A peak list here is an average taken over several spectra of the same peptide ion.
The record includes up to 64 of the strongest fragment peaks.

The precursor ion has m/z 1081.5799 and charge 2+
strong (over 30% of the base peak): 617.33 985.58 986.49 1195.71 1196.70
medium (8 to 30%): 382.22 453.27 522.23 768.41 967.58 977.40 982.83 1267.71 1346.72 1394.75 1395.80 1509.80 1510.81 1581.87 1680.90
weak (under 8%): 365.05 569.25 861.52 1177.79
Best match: SIPGQVADQAPLPSLAPMLEK
Confidence: 0.90
Molecular formula: C96H160N24O30S | Explained intensity: 63% | Bond coverage: 5 of 20 | Protein match: Periplasmic pH-dependent serine endoprotease DegQ (degQ, P39099) | Taxon: Escherichia coli
Marked peaks:
ion	m/z
y5	617.33
y9	985.58
y11	1195.71
y13	1394.75
y14	1509.80
b8	768.41
b10 or y9-H2O	967.58
y11 13C	1196.70
y13 13C	1395.80

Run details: Biological source: Escherichia coli. Frag. method: HCD. MS2 resolution: low (0.5 m/z tolerance).